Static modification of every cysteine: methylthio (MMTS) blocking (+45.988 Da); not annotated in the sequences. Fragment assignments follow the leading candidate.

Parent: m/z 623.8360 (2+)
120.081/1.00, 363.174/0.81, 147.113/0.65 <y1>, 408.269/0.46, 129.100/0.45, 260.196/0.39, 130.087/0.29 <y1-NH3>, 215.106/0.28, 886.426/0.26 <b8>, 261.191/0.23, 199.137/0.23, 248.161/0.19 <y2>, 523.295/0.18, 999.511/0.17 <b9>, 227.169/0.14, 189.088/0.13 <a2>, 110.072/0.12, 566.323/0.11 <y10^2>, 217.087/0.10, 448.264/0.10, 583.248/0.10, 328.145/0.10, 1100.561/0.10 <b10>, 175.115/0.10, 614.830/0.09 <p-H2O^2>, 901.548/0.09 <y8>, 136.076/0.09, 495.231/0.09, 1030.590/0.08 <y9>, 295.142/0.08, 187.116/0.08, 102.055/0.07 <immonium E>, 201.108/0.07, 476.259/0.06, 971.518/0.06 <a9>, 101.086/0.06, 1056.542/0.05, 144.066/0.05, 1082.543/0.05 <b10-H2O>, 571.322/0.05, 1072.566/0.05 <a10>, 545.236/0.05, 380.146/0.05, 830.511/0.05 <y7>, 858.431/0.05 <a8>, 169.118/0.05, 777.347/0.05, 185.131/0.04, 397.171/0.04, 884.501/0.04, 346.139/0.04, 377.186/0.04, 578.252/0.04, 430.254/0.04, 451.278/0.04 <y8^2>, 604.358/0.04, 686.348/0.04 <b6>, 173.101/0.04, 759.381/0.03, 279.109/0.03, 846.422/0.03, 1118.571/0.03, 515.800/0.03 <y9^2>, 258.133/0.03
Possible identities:
#1 DTEALRAELTK | 0.98
PTMs: none | Formula: C52H91N15O20 | Backbone bonds with an ion: 8 of 10 | Protein match: Apolipoprotein A-I (APOA1, P08250) | Protein's organism: Gallus gallus | Residues the ladder does not order: L5-R6, A7-E8

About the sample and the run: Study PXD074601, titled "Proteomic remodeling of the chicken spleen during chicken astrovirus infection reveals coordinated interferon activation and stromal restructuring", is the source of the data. Sample species: Gallus gallus. Experimental condition: strain: specific-pathogen-free White Leghorn; material: spleen; time: 4 days post-infection. The peptides come from proteins digested with trypsin. The instrument was Q Exactive.